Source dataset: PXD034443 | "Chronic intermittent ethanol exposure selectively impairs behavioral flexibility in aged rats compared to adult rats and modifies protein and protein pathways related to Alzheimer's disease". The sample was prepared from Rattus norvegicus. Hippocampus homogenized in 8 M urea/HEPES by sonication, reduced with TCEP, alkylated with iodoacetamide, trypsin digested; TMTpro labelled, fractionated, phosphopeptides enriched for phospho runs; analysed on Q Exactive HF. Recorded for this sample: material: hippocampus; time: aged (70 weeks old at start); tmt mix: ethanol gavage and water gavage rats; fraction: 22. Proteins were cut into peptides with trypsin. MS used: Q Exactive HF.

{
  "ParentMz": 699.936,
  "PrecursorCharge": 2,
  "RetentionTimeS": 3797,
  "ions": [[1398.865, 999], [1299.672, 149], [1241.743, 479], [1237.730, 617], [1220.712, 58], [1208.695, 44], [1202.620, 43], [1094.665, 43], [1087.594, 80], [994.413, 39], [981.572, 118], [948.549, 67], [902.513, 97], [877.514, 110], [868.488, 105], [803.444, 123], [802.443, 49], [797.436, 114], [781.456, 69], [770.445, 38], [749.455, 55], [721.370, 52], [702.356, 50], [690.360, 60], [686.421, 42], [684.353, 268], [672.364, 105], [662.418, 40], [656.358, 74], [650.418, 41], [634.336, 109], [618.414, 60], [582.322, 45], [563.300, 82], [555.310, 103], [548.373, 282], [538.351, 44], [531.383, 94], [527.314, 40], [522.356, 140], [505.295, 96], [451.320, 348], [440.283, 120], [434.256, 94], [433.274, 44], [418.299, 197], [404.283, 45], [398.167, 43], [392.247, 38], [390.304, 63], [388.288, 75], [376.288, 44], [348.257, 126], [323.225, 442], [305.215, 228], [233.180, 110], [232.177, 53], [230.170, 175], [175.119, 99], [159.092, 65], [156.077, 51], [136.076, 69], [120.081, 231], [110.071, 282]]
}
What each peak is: [(305.215, "tag ion"), (390.304, "a1"), (418.299, "b1"), (451.320, "y1"), (522.356, "y2"), (531.383, "b2"), (618.414, "b3"), (650.418, "y3"), (749.455, "b4"), (781.456, "y4"), (868.488, "y5"), (877.514, "b5"), (948.549, "b6"), (981.572, "y6"), (1398.865, "prec")]
Likeliest peptide: [+304.2071]-LLSMQAK[+304.2071], 99%
Modified residues: a TMTpro tag on the N-terminus and a TMTpro tag on K7
Chemical formula: C50[13C]14H113N11[15N]4O16S
Matched intensity: 32%
Backbone bonds with an ion: 6 of 6
Observed mass: 1397.857 Da